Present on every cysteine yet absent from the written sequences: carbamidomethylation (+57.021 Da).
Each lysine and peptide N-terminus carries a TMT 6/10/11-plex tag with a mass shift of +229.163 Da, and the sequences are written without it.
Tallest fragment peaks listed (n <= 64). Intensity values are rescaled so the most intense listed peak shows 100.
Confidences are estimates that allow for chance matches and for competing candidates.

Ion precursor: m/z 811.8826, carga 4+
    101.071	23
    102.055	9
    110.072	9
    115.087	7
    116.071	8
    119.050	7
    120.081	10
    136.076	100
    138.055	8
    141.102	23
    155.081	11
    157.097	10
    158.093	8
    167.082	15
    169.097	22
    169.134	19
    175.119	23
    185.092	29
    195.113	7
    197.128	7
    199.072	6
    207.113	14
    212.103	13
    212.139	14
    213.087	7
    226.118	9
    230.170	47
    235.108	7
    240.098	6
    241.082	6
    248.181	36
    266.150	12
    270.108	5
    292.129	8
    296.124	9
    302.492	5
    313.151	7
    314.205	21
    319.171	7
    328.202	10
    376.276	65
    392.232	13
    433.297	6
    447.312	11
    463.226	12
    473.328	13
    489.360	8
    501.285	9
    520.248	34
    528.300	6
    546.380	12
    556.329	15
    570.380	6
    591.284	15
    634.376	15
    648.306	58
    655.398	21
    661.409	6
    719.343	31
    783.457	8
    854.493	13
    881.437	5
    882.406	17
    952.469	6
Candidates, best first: no reliable match

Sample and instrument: The sample was obtained from Homo sapiens. Experimental condition: strain: MCF-7; material: cells; mixed conditions: estrogen; estrogen plus rapamycin. The data come from Q Exactive.